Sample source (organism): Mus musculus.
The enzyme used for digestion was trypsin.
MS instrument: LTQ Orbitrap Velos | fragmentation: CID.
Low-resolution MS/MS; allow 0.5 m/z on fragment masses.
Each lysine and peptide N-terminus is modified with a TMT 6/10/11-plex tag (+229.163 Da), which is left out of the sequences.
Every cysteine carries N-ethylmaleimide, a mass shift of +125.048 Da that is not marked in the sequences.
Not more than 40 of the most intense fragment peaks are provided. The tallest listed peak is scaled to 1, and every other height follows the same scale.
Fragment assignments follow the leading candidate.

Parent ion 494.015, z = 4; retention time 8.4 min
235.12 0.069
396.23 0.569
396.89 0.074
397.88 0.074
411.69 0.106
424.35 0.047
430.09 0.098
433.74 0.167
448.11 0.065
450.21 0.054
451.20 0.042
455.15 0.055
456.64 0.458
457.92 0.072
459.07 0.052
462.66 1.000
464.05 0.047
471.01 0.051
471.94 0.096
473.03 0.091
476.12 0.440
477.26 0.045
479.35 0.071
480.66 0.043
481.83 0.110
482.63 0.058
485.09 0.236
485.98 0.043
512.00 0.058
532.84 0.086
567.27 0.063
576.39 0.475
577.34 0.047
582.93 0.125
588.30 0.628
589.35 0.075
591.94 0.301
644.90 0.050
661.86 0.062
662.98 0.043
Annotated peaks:
396.23	y5^2
532.84	y8^2
576.39	y9^2
644.90	y10^2
462.66	y11^3
588.30	b4
411.69	b6^2
591.94	b10^2
481.83	b8-H2O^2
582.93	b10-H2O^2
589.35	b4 isotope
Leading candidate: GTAEPHSASDAGMKR - 99%
PTMs: only the fixed ones | Calculated monoisotopic mass: 1972.0202 Da | Explained intensity: 56% | Backbone bonds with an ion: 5 of 14 | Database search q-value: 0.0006 | Protein match: Lysophosphatidylserine lipase ABHD12 (Abhd12, Q99LR1) | Position in protein: 46-60